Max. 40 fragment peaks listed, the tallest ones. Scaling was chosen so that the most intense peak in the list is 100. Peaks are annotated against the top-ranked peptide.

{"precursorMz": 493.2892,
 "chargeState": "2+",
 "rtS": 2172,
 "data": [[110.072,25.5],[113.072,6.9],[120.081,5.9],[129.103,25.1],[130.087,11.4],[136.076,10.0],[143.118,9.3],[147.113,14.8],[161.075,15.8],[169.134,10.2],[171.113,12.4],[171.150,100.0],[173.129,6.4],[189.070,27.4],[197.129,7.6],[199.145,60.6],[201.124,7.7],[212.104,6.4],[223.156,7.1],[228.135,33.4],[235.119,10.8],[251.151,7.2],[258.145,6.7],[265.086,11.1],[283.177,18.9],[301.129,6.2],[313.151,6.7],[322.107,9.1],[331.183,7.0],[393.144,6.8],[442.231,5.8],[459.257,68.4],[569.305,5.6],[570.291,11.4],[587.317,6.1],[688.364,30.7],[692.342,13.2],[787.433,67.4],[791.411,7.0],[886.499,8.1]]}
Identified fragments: 147.113 (y_1); 459.257 (y_4); 587.317 (y_5); 688.364 (y_6); 787.433 (y_7); 886.499 (y_8); 199.145 (b_2); 129.103 (y_1-H2O); 130.087 (y_1-NH3); 442.231 (y_4-NH3); 569.305 (y_5-H2O); 570.291 (y_5-NH3); 171.150 (a_2); 173.129 (int VT-CO); 201.124 (int VT); 212.104 (int PN); 313.151 (int PNT)
Peptide call: VVVTQPNTK
Probability correct: 99%
Modifications: none; Molecular formula: C43H76N12O14; Explained intensity: 62%; Bond coverage: 6 of 8; Measured neutral mass: 984.564 Da

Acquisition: Organism: Homo sapiens. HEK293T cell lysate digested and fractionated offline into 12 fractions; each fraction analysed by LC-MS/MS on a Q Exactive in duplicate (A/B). Recorded for this sample: strain: HEK293T; material: cells; method: Q Exactive, data-dependent MS/MS. The protease used was trypsin. Dissociation method: HCD.